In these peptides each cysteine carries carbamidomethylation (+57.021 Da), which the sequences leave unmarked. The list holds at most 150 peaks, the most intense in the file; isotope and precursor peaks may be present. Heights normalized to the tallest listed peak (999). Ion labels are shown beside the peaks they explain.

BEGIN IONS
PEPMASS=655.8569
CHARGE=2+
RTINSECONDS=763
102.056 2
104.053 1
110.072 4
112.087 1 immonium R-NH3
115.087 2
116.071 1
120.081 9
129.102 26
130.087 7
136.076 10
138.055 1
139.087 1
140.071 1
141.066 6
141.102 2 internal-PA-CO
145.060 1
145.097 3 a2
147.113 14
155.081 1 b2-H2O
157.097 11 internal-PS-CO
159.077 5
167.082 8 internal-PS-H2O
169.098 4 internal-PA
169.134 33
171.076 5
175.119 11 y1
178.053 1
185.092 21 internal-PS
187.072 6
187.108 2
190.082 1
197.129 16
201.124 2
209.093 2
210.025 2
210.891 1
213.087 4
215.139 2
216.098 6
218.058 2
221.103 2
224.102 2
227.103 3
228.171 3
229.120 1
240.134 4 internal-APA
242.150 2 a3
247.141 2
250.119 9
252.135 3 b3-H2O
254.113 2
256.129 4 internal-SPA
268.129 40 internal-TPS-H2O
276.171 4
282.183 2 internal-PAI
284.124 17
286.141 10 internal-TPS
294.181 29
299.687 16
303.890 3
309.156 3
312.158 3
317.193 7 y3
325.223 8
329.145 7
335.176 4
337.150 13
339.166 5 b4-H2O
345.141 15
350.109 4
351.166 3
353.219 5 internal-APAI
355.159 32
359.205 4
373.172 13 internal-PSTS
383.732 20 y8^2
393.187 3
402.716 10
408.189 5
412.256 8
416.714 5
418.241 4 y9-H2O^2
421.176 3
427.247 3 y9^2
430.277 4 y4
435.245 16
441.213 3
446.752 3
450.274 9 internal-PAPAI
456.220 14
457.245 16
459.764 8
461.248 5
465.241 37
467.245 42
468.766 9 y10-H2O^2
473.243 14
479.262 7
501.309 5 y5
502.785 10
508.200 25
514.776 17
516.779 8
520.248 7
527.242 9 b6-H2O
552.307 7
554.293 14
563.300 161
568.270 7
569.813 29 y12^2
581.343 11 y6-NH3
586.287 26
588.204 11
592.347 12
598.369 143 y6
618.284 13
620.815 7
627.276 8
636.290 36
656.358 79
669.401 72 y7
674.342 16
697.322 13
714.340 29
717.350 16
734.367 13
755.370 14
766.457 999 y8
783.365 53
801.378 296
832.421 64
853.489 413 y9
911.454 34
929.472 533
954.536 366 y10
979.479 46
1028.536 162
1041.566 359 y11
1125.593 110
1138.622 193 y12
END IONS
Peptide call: ATPSTSPAPAIAAR (prob. 99%)
Modifications: none | Calculated monoisotopic mass: 1309.6990 Da | Mass error: +0.2 ppm | Share of listed intensity explained: 54% | Bonds covered: 11 of 13
Likely also present: ADPVKSQEYFK (2+, m/z 656.33): y1 147.113, b2 187.072, b3 284.124, y2 294.181, y3 457.245, y4 586.287, y6 801.378, y7 929.472, y8 1028.536, y9 1125.593

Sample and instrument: The sample under study is from Polytomella sp. SAG 198.80. The sample: strain: SAG 198.80; material: cells; medium: HAP medium with acetate (1 gC/L); time: exponential growth phase. Protease: trypsin. Acquisition instrument: Q Exactive HF.